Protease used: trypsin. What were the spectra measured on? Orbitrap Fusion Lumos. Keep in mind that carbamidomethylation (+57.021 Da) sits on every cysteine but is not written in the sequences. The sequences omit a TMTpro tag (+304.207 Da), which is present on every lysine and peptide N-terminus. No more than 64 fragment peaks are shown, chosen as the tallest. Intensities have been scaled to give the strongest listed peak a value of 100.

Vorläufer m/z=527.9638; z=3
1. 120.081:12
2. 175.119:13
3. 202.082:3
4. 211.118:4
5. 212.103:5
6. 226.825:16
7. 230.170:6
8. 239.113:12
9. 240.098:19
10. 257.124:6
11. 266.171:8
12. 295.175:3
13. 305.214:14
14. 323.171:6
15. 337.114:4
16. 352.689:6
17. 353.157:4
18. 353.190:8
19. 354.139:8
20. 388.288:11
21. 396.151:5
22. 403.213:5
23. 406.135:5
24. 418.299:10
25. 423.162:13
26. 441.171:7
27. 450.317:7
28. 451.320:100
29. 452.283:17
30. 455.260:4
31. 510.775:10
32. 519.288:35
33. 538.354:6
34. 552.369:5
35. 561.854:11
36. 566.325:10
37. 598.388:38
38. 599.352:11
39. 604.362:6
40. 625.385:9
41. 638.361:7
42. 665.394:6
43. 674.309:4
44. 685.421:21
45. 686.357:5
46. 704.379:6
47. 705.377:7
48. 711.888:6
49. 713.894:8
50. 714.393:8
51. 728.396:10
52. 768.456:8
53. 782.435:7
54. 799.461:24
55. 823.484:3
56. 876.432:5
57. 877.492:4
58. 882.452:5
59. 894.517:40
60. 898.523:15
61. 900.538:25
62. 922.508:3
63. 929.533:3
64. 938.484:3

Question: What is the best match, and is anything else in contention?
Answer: FFETQSSK 98%

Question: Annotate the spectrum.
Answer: 120.081 (immonium F), 305.214 (cleaved tag), 451.320 (y_1), 452.283 (b_1), 538.354 (y_2), 599.352 (b_2), 625.385 (y_3), 728.396 (b_3)

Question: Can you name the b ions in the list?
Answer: b1, b2 and b3.